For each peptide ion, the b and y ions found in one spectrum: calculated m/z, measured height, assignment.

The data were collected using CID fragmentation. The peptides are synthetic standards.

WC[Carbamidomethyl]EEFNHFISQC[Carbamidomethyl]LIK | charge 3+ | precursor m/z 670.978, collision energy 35
BEGIN PEAKS
mz[1406.72]=1 [y11]
mz[1263.53]=1 [b9]
mz[1259.66]=1 [y10]
mz[1150.44]=1 [b8]
mz[1145.61]=1 [y9]
mz[1008.55]=10 [y8]
mz[1003.37]=2 [b7]
mz[932.91]=5 [b14^2]
mz[912.92]=42 [y14^2]
mz[876.37]=2 [b13^2]
mz[866.31]=2 [b6]
mz[861.49]=28 [y7]
mz[832.91]=100 [y13^2]
mz[819.83]=1 [b12^2]
mz[768.39]=21 [y12^2]
mz[752.27]=1 [b5]
mz[748.40]=44 [y6]
mz[739.81]=1 [b11^2]
mz[703.87]=28 [y11^2]
mz[675.78]=1 [b10^2]
mz[661.37]=17 [y5]
mz[632.27]=5 [b9^2]
mz[630.33]=12 [y10^2]
mz[605.20]=3 [b4]
mz[575.72]=11 [b8^2]
mz[573.31]=7 [y9^2]
mz[533.31]=6 [y4]
mz[504.78]=1 [y8^2]
mz[502.19]=7 [b7^2]
mz[476.16]=3 [b3]
mz[431.25]=3 [y7^2]
mz[374.70]=3 [y6^2]
mz[373.28]=1 [y3]
mz[347.12]=15 [b2]
mz[331.19]=1 [y5^2]
mz[267.16]=1 [y4^2]
mz[260.20]=2 [y2]
mz[187.14]=1 [y3^2]
END PEAKS

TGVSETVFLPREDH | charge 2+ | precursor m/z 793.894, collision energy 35
BEGIN PEAKS
mz[1431.71]=12 [b13]
mz[1428.71]=1 [y12]
mz[1329.64]=4 [y11]
mz[1316.68]=6 [b12]
mz[1242.61]=4 [y10]
mz[1187.64]=2 [b11]
mz[1113.57]=20 [y9]
mz[1031.54]=1 [b10]
mz[1012.52]=20 [y8]
mz[934.49]=12 [b9]
mz[913.45]=76 [y7]
mz[821.40]=6 [b8]
mz[766.38]=36 [y6]
mz[743.37]=3 [y13^2]
mz[716.36]=2 [b13^2]
mz[714.86]=5 [y12^2]
mz[674.34]=6 [b7]
mz[665.33]=20 [y11^2]
mz[653.30]=100 [y5]
mz[621.81]=3 [y10^2]
mz[594.32]=1 [b11^2]
mz[575.27]=4 [b6]
mz[557.29]=9 [y9^2]
mz[556.25]=3 [y4]
mz[474.22]=3 [b5]
mz[457.23]=1 [y7^2]
mz[400.15]=1 [y3]
mz[345.18]=1 [b4]
mz[271.10]=2 [y2]
mz[258.14]=1 [b3]
END PEAKS

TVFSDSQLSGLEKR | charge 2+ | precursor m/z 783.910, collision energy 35
BEGIN PEAKS
mz[1392.70]=1 [b13]
mz[1366.70]=13 [y12]
mz[1264.61]=4 [b12]
mz[1219.63]=16 [y11]
mz[1135.56]=2 [b11]
mz[1132.60]=11 [y10]
mz[1022.48]=1 [b10]
mz[1017.57]=32 [y9]
mz[965.46]=2 [b9]
mz[930.54]=11 [y8]
mz[878.43]=5 [b8]
mz[802.48]=22 [y7]
mz[765.34]=7 [b7]
mz[733.39]=6 [y13^2]
mz[689.39]=38 [y6]
mz[683.85]=100 [y12^2]
mz[637.28]=2 [b6]
mz[610.32]=14 [y11^2]
mz[602.36]=19 [y5]
mz[566.80]=3 [y10^2]
mz[550.25]=4 [b5]
mz[545.34]=4 [y4]
mz[509.29]=9 [y9^2]
mz[465.77]=1 [y8^2]
mz[435.22]=1 [b4]
mz[432.26]=6 [y3]
mz[401.74]=1 [y7^2]
mz[348.19]=2 [b3]
mz[303.21]=16 [y2]
END PEAKS

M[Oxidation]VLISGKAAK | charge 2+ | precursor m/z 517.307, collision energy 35
BEGIN PEAKS
mz[887.50]=15 [b9]
mz[886.57]=5 [y9]
mz[816.46]=4 [b8]
mz[787.50]=100 [y8]
mz[745.43]=3 [b7]
mz[674.42]=94 [y7]
mz[617.33]=2 [b6]
mz[561.34]=78 [y6]
mz[560.31]=5 [b5]
mz[474.30]=20 [y5]
mz[473.28]=15 [b4]
mz[444.25]=2 [b9^2]
mz[443.79]=3 [y9^2]
mz[417.28]=2 [y4]
mz[408.74]=1 [b8^2]
mz[394.26]=13 [y8^2]
mz[373.22]=1 [b7^2]
mz[360.20]=77 [b3]
mz[337.71]=1 [y7^2]
mz[289.19]=6 [y3]
mz[281.17]=1 [y6^2]
mz[247.11]=26 [b2]
mz[218.15]=3 [y2]
mz[147.11]=1 [y1]
END PEAKS

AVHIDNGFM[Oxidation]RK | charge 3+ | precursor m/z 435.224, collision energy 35
BEGIN PEAKS
mz[1001.45]=1 [b9]
mz[996.49]=1 [y8]
mz[883.41]=2 [y7]
mz[854.42]=1 [b8]
mz[768.38]=2 [y6]
mz[707.35]=3 [b7]
mz[654.34]=1 [y5]
mz[650.33]=1 [b6]
mz[616.81]=3 [y10^2]
mz[597.32]=2 [y4]
mz[579.28]=8 [b10^2]
mz[567.28]=100 [y9^2]
mz[536.28]=20 [b5]
mz[501.23]=1 [b9^2]
mz[498.75]=47 [y8^2]
mz[450.25]=6 [y3]
mz[442.21]=4 [y7^2]
mz[427.71]=1 [b8^2]
mz[421.26]=5 [b4]
mz[384.69]=64 [y6^2]
mz[354.18]=2 [b7^2]
mz[327.67]=3 [y5^2]
mz[308.17]=16 [b3]
mz[303.21]=1 [y2]
mz[299.16]=2 [y4^2]
mz[268.64]=1 [b5^2]
mz[211.13]=1 [b4^2]
mz[171.11]=7 [b2]
mz[154.59]=1 [b3^2]
mz[152.11]=1 [y2^2]
mz[147.11]=3 [y1]
END PEAKS

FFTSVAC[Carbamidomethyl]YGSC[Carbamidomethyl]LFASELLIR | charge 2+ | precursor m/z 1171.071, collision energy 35
BEGIN PEAKS
mz[1945.95]=1 [y17]
mz[1940.86]=7 [b17]
mz[1858.92]=4 [y16]
mz[1827.77]=3 [b16]
mz[1759.85]=52 [y15]
mz[1698.73]=5 [b15]
mz[1688.81]=40 [y14]
mz[1611.70]=10 [b14]
mz[1540.66]=10 [b13]
mz[1528.78]=48 [y13]
mz[1393.59]=10 [b12]
mz[1365.72]=100 [y12]
mz[1308.70]=34 [y11]
mz[1280.51]=3 [b11]
mz[1221.67]=26 [y10]
mz[1120.48]=5 [b10]
mz[1097.54]=6 [y19^2]
mz[1061.64]=31 [y9]
mz[1033.44]=8 [b9]
mz[976.42]=7 [b8]
mz[973.48]=7 [y17^2]
mz[948.55]=47 [y8]
mz[929.96]=3 [y16^2]
mz[880.43]=6 [y15^2]
mz[844.91]=2 [y14^2]
mz[813.36]=5 [b7]
mz[801.48]=57 [y7]
mz[730.45]=43 [y6]
mz[683.36]=2 [y12^2]
mz[653.33]=6 [b6]
mz[643.41]=15 [y5]
mz[611.34]=2 [y10^2]
mz[582.29]=5 [b5]
mz[514.37]=12 [y4]
mz[483.22]=2 [b4]
mz[401.29]=9 [y3]
mz[396.19]=2 [b3]
END PEAKS